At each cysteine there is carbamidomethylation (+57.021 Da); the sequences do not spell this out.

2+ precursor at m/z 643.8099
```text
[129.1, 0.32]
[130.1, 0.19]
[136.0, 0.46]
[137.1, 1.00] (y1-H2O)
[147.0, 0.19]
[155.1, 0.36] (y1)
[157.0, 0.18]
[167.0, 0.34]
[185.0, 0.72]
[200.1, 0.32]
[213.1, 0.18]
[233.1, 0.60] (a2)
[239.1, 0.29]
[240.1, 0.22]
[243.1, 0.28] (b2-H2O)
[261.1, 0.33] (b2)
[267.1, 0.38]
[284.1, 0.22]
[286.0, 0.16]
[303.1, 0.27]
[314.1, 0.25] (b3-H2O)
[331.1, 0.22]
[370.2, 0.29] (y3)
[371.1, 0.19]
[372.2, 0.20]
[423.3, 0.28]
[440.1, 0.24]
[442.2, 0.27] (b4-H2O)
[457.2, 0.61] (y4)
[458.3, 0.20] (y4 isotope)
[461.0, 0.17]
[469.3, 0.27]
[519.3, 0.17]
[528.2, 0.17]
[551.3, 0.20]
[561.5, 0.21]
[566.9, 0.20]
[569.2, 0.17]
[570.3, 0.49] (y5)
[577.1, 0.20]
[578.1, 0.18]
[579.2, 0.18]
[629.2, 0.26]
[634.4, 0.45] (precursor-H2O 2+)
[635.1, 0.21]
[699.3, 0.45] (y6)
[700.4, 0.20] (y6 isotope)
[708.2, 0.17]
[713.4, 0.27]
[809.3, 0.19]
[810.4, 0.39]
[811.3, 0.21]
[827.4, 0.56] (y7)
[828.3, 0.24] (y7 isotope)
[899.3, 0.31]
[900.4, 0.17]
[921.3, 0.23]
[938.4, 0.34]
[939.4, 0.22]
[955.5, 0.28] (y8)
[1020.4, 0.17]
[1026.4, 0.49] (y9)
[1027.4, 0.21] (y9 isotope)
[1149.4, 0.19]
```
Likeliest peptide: EMAQQELSSQK[+8.0142]
Assignment confidence: very high
Competing matches: none
PTMs: a heavy SILAC label on K11
Elemental formula: C45[13C]6H87N13[15N]2O21S
Explained intensity: 41%
Organism: Homo sapiens
Precursor neutral mass: 1285.605 Da
Order taken from the database: E1-M2, S9-Q10

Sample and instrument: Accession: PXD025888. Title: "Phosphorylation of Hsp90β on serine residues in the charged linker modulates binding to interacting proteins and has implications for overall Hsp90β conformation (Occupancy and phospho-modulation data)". The analysed material came from Homo sapiens. Spectra from Orbitrap Fusion. Expect fragment mass errors of up to 0.5 m/z.